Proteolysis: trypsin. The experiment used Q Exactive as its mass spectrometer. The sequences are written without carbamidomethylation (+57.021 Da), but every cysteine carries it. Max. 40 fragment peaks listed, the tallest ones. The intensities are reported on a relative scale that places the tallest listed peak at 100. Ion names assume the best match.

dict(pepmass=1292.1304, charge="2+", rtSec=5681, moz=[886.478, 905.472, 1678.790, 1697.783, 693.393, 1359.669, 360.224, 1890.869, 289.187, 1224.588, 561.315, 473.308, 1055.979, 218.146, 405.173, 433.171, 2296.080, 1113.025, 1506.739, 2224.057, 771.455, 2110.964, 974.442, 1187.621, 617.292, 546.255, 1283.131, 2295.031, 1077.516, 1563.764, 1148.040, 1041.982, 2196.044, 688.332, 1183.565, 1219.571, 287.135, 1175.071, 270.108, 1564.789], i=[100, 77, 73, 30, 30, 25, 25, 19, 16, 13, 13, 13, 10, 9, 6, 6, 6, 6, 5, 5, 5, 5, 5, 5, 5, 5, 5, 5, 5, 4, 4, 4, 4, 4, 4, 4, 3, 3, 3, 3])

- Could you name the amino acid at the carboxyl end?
  Lysine, symbol K.

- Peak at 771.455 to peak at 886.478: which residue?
  Subtraction gives 115.023, which matches the residue mass of aspartate (D) (115.027).

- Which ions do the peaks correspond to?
  int(DGP) = 270.108, y3 = 289.187, y4 = 360.224, int(PDGY) = 433.171, y5 = 473.308, int(PDGYI) = 546.255, b5 = 561.315, int(PDGYIA) = 617.292, y7 = 693.393, b7 = 771.455, b8 = 886.478, y9 = 905.472, b19²⁺ = 974.442, b20²⁺ = 1055.979, y11 = 1077.516, b22²⁺ = 1148.040, y23²⁺ = 1175.071, b23²⁺ = 1183.565, b11 = 1187.621, y12 = 1224.588, precursor-H2O²⁺ = 1283.131, b13 = 1359.669, b14 = 1506.739, b15 = 1563.764, b16 = 1678.790, y17 = 1697.783, b18 = 1890.869, b20 = 2110.964

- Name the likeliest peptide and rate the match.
  AYGLRPIDGPFGDFGDPDGYIAAAK, confident

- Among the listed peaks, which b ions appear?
  b5, b7, b8, b11, b13, b14, b15, b16, b18, b19, b20, b22 and b23.

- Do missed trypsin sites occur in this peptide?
  None were missed.

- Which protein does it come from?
  CoA ester lyase (F7D13_11800, A0ABX6EL79, Methylocystis rosea), residues 219 to 243 (other genes whose proteins hold it: 1).

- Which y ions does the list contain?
  y3, y4, y5, y7, y9, y11, y12, y17 and y23.